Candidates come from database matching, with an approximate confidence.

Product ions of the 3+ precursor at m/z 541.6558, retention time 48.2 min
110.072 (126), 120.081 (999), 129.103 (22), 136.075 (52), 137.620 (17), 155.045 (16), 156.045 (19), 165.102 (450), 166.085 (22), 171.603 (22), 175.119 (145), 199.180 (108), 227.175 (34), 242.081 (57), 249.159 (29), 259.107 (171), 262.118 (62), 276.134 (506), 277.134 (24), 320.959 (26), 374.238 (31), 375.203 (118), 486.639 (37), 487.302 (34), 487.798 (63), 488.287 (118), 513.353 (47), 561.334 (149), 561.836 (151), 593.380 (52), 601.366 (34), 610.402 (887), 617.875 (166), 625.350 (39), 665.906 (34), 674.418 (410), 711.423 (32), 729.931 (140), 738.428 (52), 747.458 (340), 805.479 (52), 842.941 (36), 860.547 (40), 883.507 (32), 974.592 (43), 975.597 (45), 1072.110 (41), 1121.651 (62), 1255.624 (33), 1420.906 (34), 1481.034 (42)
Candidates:
1) FQIIFNIHPPLKR 99%
Modifications: none; Calculated monoisotopic mass: 1621.9457 Da; Matched intensity: 80%; Protein's organism: Homo sapiens; Neutral mass: 1621.946 Da; Order not fixed by the main ion series: F1-Q2, P10-K12
Peak annotations:
120.081 Imm-F
610.402 y5
276.134 b2
674.418 y11++
747.458 y6
259.107 b2-NH3
617.875 y10++
561.836 y9++ isotope
561.334 y9++
175.119 y1
729.931 y12-NH3++
110.072 Imm-H
488.287 int IIFN
375.203 int IFN
199.180 int II-CO
487.798 y8++
1121.651 y9
262.118 int FN
593.380 y5-NH3
513.353 y4
975.597 y8 isotope
974.592 y8
860.547 y7
227.175 int II
665.906 y11-NH3++
374.238 y6++

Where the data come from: The sample material stems from Homo sapiens. Enzyme used for proteolysis: trypsin. Fragmentation used: HCD.